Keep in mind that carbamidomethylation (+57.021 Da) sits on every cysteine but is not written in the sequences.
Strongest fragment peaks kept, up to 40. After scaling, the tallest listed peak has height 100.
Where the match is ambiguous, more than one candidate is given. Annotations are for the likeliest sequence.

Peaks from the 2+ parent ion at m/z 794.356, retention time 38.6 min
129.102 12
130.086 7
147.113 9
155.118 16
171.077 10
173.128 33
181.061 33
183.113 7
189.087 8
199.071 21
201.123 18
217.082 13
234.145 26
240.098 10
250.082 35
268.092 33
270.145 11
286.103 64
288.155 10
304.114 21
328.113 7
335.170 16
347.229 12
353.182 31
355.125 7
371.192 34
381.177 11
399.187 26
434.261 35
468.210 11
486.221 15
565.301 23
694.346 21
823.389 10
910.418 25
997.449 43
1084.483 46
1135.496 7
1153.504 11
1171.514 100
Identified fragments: 147.113 y1 +K, 234.145 y2 +S, 347.229 y3 +L, 434.261 y4 +S, 565.301 y5 +M, 694.346 y6 +E, 823.389 y7 +E, 910.418 y8 +S, 997.449 y9 +S, 1084.483 y10 +S, 1171.514 y11 +S, 217.082 b2 +ES, 304.114 b3 +S, 129.102 y1-H2O, 130.086 y1-NH3, 1153.504 y11-H2O, 199.071 b2-H2O, 286.103 b3-H2O, 399.187 b4-H2O, 486.221 b5-H2O, 189.087 a2, 173.128 internal SI-CO, 183.113 internal SI-H2O, 201.123 internal SI, 270.145 internal SSI-H2O, 288.155 internal SSI
Best hit: ESSISSSSEEMSLSK 0.99
Calculated mass: 1586.6981 Da; Share of listed intensity explained: 71%; Bonds covered: 13 of 14; Protein match: Alpha-S1-casein (CSN1S1, P47710); Residues: 84-98; Precursor neutral mass: 1586.697 Da

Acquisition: Organism(s): Homo sapiens. Frag. method: HCD.